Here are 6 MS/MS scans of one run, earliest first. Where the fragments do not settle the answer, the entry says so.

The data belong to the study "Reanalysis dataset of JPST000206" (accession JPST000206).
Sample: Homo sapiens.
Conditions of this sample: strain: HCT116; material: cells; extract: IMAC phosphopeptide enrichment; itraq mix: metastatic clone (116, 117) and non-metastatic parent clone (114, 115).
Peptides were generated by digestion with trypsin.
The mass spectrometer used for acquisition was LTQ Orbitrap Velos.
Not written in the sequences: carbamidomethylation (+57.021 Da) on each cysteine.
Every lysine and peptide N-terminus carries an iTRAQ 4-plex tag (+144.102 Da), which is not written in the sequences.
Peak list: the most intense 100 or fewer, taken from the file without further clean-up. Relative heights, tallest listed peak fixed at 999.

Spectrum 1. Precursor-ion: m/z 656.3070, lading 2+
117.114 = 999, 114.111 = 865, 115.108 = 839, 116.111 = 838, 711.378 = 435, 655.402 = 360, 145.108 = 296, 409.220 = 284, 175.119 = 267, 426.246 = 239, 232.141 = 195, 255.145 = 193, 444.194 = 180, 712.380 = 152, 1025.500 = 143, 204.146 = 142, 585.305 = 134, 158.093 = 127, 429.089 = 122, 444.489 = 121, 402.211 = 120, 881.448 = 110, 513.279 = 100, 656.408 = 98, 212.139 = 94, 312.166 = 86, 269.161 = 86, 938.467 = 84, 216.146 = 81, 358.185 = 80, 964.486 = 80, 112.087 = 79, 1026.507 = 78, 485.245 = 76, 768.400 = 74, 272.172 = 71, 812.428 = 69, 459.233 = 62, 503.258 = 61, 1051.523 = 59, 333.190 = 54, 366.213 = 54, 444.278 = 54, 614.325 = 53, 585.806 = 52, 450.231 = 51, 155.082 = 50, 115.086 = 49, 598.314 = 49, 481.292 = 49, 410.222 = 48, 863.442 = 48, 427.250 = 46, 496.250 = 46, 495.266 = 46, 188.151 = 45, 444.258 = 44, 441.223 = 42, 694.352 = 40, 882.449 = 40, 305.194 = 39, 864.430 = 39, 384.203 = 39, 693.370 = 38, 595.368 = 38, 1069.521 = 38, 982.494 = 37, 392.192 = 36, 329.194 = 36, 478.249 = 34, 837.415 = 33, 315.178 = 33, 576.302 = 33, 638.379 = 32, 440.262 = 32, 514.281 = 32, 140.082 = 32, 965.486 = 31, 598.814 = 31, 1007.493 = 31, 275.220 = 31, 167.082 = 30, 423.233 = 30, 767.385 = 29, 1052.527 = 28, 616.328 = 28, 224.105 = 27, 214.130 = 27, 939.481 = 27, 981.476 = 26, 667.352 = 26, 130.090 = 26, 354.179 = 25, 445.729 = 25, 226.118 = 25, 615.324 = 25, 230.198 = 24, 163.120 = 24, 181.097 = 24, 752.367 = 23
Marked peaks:
- 175.119: y1 +R
- 272.172: y2 +P
- 329.194: y3 +G
- 426.246: y4 +P
- 513.279: y5 +S
- 614.325: y6 +T
- 711.378: y7 +P
- 812.428: y8 +T
- 232.141: b1 +S
- 333.190: b2 +T
- 158.093: y1-NH3
- 255.145: y2-NH3
- 312.166: y3-NH3
- 409.220: y4-NH3
- 495.266: y5-H2O
- 496.250: y5-NH3
- 693.370: y7-H2O
- 694.352: y7-NH3
- 881.448: y9-H3PO4
- 441.223: y9-H3PO4 2+
- 982.494: y10-H3PO4
- 315.178: b2-H2O
- 402.211: b3-H3PO4
- 503.258: b4-H3PO4
- 204.146: a1
- 305.194: a2
- 155.082: internal PG
- 112.087: imm(R-NH3)
- 145.108: intact tag
- 114.111: tag reporter
- 115.108: tag reporter
- 116.111: tag reporter
- 117.114: tag reporter
- 410.222: y4-NH3 M+1
- 427.250: y4 M+1
- 514.281: y5 M+1
- 615.324: y6 M+1
- 712.380: y7 M+1
- 882.449: y9-H3PO4 M+1
ID: STS[Phospho]TPTSPGPR
Estimated confidence: 85%
Alternative assignments: STST[Phospho]PTSPGPR (prob. 10%)
The doubt is over which residue is modified.
Mods: phosphorylation on S3
Molecular formula: C48[13C]3H87N15[15N]O22P
Protein match: Ataxin-2-like protein (ATXN2L, Q8WWM7)
Location: 678-688
Species: Homo sapiens
Precursor neutral mass: 1310.599 Da

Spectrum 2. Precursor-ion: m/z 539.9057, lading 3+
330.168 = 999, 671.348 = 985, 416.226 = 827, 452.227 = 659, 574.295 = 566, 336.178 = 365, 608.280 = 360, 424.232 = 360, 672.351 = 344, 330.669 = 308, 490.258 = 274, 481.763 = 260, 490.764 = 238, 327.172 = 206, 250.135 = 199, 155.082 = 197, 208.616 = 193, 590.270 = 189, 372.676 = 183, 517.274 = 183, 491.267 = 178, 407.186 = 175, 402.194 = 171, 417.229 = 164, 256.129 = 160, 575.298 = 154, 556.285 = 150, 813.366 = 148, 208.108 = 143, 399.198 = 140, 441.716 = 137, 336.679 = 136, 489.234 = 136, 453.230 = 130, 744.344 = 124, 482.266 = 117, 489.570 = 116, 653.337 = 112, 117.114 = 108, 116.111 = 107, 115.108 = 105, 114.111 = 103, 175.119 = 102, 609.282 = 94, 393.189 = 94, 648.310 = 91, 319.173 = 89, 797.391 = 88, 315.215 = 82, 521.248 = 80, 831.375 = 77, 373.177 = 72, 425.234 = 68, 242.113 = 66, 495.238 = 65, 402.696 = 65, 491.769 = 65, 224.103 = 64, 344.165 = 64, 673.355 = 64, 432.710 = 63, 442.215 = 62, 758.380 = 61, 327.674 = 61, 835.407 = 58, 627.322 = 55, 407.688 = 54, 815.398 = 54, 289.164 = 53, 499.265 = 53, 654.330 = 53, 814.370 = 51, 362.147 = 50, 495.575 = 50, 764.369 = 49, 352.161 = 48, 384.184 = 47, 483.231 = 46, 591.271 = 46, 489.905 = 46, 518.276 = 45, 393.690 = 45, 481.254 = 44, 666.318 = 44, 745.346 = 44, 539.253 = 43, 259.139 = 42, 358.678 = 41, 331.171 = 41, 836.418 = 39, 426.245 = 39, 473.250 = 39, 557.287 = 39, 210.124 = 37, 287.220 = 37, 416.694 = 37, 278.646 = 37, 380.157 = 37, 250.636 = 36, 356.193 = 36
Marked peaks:
- 175.119: y1 +R
- 319.173: y3 +GS
- 416.226: y4 +P
- 208.616: y4 2+
- 517.274: y5 +T
- 259.139: y5 2+
- 574.295: y6 +G
- 671.348: y7 +P
- 336.178: y7 2+
- 758.380: y8 +S
- 815.398: y9 +G
- 289.164: b2 +SG
- 452.227: b3 +Y
- 399.198: y4-NH3
- 499.265: y5-H2O
- 250.135: y5-H2O 2+
- 556.285: y6-H2O
- 278.646: y6-H2O 2+
- 653.337: y7-H2O
- 327.172: y7-H2O 2+
- 797.391: y9-H2O
- 521.248: b4-H2O
- 608.280: b5-H3PO4
- 424.232: a3
- 155.082: internal PG
- 224.103: internal PGS-H2O
- 242.113: internal PGS
- 256.129: internal PGT
- 114.111: tag reporter
- 115.108: tag reporter
- 116.111: tag reporter
- 117.114: tag reporter
- 250.636: y5-H2O 2+ M+1
- 327.674: y7-H2O 2+ M+1
- 336.679: y7 2+ M+1
- 417.229: y4 M+1
- 425.234: a3 M+1
- 426.245: a3 M+2
- 453.230: b3 M+1
- 518.276: y5 M+1
- 557.287: y6-H2O M+1
- 575.298: y6 M+1
- 609.282: b5-H3PO4 M+1
- 654.330: y7-H2O M+1
- 672.351: y7 M+1
- 673.355: y7 M+2
ID: SGYSS[Phospho]PGSPGTPGSR
Estimated confidence: 80%
Alternative assignments: SGYS[Phospho]SPGSPGTPGSR (prob. 20%)
The doubt is over which residue is modified.
Protein match: Microtubule-associated protein tau (MAPT, P10636)
Location: 512-526
Species: Homo sapiens
Precursor neutral mass: 1616.695 Da

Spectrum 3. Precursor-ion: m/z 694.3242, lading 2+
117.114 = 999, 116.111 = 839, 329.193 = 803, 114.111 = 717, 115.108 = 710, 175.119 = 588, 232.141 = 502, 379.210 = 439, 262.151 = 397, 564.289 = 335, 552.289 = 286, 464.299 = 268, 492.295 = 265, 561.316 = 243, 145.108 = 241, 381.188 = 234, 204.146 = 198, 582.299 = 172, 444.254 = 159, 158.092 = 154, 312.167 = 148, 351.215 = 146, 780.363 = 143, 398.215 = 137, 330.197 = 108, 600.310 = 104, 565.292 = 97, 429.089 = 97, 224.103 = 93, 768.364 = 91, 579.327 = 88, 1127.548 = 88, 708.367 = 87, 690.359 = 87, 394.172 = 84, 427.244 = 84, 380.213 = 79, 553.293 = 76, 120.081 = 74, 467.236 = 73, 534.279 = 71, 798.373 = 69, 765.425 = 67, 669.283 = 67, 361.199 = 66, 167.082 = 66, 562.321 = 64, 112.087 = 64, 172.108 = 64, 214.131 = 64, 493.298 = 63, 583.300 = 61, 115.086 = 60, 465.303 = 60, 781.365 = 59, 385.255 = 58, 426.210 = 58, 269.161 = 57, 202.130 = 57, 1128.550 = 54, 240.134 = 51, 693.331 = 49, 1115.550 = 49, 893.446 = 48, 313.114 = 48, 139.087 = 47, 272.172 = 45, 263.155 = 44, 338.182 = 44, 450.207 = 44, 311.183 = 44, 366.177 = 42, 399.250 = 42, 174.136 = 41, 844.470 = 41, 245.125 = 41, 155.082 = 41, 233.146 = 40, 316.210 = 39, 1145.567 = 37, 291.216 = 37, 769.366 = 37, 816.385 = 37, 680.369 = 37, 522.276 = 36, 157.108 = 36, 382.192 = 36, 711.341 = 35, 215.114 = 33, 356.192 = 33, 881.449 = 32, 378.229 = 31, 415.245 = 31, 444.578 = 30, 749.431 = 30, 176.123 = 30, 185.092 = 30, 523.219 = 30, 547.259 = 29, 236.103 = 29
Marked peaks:
- 175.119: y1 +R
- 329.193: y3 +PG
- 232.141: b1 +S
- 379.210: b2 +F
- 492.295: b3 +L
- 579.327: b4 +S
- 708.367: b5 +E
- 157.108: y1-H2O
- 158.092: y1-NH3
- 214.131: y2-H2O
- 215.114: y2-NH3
- 311.183: y3-H2O
- 312.167: y3-NH3
- 398.215: y4-H3PO4
- 582.299: y6-H3PO4
- 711.341: y7-H3PO4
- 798.373: y8-H3PO4
- 361.199: b2-H2O
- 561.316: b4-H2O
- 690.359: b5-H2O
- 1115.550: b10-H3PO4
- 204.146: a1
- 351.215: a2
- 464.299: a3
- 680.369: a5
- 155.082: internal PG
- 167.082: internal PS-H2O
- 185.092: internal PS
- 112.087: imm(R-NH3)
- 120.081: imm(F)
- 145.108: intact tag
- 114.111: tag reporter
- 115.108: tag reporter
- 116.111: tag reporter
- 117.114: tag reporter
- 176.123: y1 M+1
- 233.146: b1 M+1
- 330.197: y3 M+1
- 380.213: b2 M+1
- 465.303: a3 M+1
- 493.298: b3 M+1
- 562.321: b4-H2O M+1
- 583.300: y6-H3PO4 M+1
ID: SFLSEPSS[Phospho]PGR
Estimated confidence: 95%
Mods: phosphorylation on S8
Molecular formula: C54[13C]3H91N15[15N]O22P
Protein match: Protein virilizer homolog (VIRMA, Q69YN4)
Location: 1572-1582
Species: Homo sapiens
Precursor neutral mass: 1386.634 Da

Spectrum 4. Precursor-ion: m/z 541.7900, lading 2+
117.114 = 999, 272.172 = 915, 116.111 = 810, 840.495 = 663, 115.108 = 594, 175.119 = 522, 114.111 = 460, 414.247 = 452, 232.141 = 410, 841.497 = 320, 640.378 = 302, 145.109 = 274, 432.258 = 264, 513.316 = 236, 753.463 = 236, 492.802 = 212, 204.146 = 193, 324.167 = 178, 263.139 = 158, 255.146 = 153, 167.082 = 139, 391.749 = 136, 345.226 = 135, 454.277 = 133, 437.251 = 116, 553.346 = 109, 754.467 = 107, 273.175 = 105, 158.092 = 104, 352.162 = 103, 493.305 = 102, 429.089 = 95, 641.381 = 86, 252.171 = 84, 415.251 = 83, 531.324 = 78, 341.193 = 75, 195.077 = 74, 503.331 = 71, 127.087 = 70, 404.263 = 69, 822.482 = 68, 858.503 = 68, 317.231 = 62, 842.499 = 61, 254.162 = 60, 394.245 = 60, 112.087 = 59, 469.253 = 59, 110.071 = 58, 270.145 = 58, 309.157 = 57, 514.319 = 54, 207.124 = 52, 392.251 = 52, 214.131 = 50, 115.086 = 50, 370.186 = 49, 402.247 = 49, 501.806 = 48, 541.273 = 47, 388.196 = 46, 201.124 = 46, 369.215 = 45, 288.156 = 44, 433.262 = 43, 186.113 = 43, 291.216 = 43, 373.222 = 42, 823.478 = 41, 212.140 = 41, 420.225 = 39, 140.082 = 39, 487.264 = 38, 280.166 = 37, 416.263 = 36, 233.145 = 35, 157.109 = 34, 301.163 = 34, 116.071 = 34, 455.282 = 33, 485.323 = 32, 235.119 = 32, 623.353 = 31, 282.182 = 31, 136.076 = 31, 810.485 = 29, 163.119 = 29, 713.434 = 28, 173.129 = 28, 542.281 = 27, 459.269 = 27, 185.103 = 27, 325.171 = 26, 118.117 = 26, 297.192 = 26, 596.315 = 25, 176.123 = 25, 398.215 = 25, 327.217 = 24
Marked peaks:
- 175.119: y1 +R
- 272.172: y2 +P
- 232.141: b1 +S
- 345.226: b2 +L
- 432.258: b3 +S
- 531.324: b4 +V
- 157.109: y1-H2O
- 158.092: y1-NH3
- 254.162: y2-H2O
- 255.146: y2-NH3
- 341.193: y3-H3PO4
- 454.277: y4-H3PO4
- 553.346: y5-H3PO4
- 640.378: y6-H3PO4
- 753.463: y7-H3PO4
- 327.217: b2-H2O
- 414.247: b3-H2O
- 513.316: b4-H2O
- 713.434: b6-H3PO4
- 810.485: b7-H3PO4
- 204.146: a1
- 317.231: a2
- 404.263: a3
- 503.331: a4
- 492.802: p-H3PO4 2+
- 173.129: internal LS-CO
- 201.124: internal LS
- 112.087: imm(R-NH3)
- 145.109: intact tag
- 114.111: tag reporter
- 115.108: tag reporter
- 116.111: tag reporter
- 117.114: tag reporter
- 118.117: tag reporter M+1
- 176.123: y1 M+1
- 233.145: b1 M+1
- 273.175: y2 M+1
- 415.251: b3-H2O M+1
- 433.262: b3 M+1
- 455.282: y4-H3PO4 M+1
- 493.305: p-H3PO4 2+ M+1
- 514.319: b4-H2O M+1
- 641.381: y6-H3PO4 M+1
- 754.467: y7-H3PO4 M+1
ID: SLSVLS[Phospho]PR
Estimated confidence: 99%
Mods: phosphorylation on S6
Molecular formula: C41[13C]3H80N12[15N]O16P
Protein match: Smoothelin (SMTN, P53814)
Location: 299-306
Species: Homo sapiens
Precursor neutral mass: 1081.565 Da

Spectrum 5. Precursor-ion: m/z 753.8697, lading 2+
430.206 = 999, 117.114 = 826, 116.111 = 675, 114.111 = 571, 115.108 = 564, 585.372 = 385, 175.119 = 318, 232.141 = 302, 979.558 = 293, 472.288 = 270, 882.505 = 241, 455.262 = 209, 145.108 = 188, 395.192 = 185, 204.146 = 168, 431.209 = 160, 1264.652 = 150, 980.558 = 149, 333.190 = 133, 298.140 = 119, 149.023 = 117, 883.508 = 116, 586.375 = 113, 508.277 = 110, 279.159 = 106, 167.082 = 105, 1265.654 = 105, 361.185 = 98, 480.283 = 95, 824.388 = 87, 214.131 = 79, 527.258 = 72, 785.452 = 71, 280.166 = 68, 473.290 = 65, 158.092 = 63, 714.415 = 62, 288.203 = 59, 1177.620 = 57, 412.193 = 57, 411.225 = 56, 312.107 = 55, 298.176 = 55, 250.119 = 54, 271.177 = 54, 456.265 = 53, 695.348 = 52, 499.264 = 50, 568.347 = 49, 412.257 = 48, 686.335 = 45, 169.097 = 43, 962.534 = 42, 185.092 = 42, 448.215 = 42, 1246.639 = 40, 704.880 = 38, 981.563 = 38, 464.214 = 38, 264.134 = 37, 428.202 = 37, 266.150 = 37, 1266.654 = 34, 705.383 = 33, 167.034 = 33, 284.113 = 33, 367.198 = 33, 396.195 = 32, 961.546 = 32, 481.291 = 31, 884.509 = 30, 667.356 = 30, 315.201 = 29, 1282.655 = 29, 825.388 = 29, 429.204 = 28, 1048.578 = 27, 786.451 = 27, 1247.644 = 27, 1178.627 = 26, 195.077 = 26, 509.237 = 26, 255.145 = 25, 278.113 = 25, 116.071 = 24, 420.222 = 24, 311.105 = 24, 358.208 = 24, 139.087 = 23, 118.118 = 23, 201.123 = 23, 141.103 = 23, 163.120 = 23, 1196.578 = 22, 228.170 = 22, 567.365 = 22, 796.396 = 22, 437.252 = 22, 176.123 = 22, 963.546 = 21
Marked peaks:
- 175.119: y1 +R
- 288.203: y2 +L
- 472.288: y4 +PS
- 585.372: y5 +L
- 714.415: y6 +E
- 785.452: y7 +A
- 882.505: y8 +P
- 979.558: y9 +P
- 232.141: b1 +S
- 361.185: b2 +E
- 158.092: y1-NH3
- 271.177: y2-NH3
- 358.208: y3-NH3
- 455.262: y4-NH3
- 567.365: y5-H2O
- 568.347: y5-NH3
- 961.546: y9-H2O
- 962.534: y9-NH3
- 1048.578: y10-H3PO4
- 1177.620: y11-H3PO4
- 430.206: b3-H3PO4
- 527.258: b4-H3PO4
- 695.348: b6-H3PO4
- 824.388: b7-H3PO4
- 204.146: a1
- 333.190: a2
- 704.880: p-H3PO4 2+
- 141.103: internal PA-CO
- 167.082: internal PS-H2O
- 169.097: internal PA
- 185.092: internal PS
- 201.123: internal SL
- 266.150: internal PPA
- 280.166: internal LPS-H2O
- 298.140: internal PAE
- 298.176: internal LPS
- 395.192: internal PPAE
- 411.225: internal PAEL
- 508.277: internal PPAEL
- 145.108: intact tag
- 114.111: tag reporter
- 115.108: tag reporter
- 116.111: tag reporter
- 117.114: tag reporter
- 118.118: tag reporter M+1
- 176.123: y1 M+1
- 396.195: internal PPAE M+1
- 431.209: b3-H3PO4 M+1
- 456.265: y4-NH3 M+1
- 473.290: y4 M+1
- 586.375: y5 M+1
- 705.383: p-H3PO4 2+ M+1
- 786.451: y7 M+1
- 825.388: b7-H3PO4 M+1
- 883.508: y8 M+1
- 884.509: y8 M+2
- 963.546: y9-NH3 M+1
- 980.558: y9 M+1
- 981.563: y9 M+2
- 1178.627: y11-H3PO4 M+1
ID: SES[Phospho]PPAELPSLR
Estimated confidence: 99%
Mods: phosphorylation on S3
Molecular formula: C59[13C]3H104N16[15N]O24P
Protein match: E3 ubiquitin-protein ligase TRIP12 (TRIP12, Q14669)
Location: 310-321
Species: Homo sapiens
Precursor neutral mass: 1505.725 Da

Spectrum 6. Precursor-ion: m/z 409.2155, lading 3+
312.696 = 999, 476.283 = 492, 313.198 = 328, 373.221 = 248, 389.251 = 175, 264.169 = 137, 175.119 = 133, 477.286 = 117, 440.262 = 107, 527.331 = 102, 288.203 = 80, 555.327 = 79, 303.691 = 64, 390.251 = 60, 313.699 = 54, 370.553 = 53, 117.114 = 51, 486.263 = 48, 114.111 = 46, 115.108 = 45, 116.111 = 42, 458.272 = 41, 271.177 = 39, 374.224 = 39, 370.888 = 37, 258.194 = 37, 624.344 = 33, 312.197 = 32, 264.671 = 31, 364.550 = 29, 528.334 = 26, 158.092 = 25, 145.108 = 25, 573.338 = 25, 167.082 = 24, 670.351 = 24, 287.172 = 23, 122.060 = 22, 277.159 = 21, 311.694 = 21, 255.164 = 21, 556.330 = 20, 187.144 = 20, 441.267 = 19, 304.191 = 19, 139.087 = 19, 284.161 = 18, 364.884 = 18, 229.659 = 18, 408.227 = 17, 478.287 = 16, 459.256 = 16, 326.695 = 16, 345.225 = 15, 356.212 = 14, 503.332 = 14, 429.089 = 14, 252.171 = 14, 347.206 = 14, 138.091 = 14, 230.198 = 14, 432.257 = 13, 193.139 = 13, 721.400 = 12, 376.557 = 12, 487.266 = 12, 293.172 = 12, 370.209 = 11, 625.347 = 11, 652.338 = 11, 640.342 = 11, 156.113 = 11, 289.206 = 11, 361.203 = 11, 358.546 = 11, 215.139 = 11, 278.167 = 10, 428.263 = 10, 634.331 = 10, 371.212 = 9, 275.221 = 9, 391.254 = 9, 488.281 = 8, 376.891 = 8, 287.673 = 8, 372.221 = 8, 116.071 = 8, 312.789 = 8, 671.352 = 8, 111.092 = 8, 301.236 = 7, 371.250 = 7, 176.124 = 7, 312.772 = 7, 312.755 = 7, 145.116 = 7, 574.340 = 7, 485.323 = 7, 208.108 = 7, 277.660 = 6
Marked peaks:
- 175.119: y1 +R
- 288.203: y2 +L
- 389.251: y3 +T
- 476.283: y4 +S
- 573.338: y5 +P
- 287.172: y5 2+
- 258.194: b1 +I
- 373.221: b2 +D
- 158.092: y1-NH3
- 271.177: y2-NH3
- 372.221: y3-NH3
- 458.272: y4-H2O
- 459.256: y4-NH3
- 278.167: y5-H2O 2+
- 555.327: b4-H3PO4
- 230.198: a1
- 345.225: a2
- 376.557: p-H3PO4 3+
- 187.144: internal TL-CO
- 215.139: internal TL
- 145.108: intact tag
- 114.111: tag reporter
- 115.108: tag reporter
- 116.111: tag reporter
- 117.114: tag reporter
- 176.124: y1 M+1
- 287.673: y5 2+ M+1
- 289.206: y2 M+1
- 374.224: b2 M+1
- 376.891: p-H3PO4 3+ M+1
- 390.251: y3 M+1
- 391.254: y3 M+2
- 477.286: y4 M+1
- 478.287: y4 M+2
- 556.330: b4-H3PO4 M+1
- 574.340: y5 M+1
ID: IDIS[Phospho]PSTLR
Estimated confidence: 98%
Mods: phosphorylation on S4
Molecular formula: C47[13C]3H89N13[15N]O19P
Protein match: Bcl-2-associated transcription factor 1 (BCLAF1, Q9NYF8)
Location: 655-663
Species: Homo sapiens
Precursor neutral mass: 1224.625 Da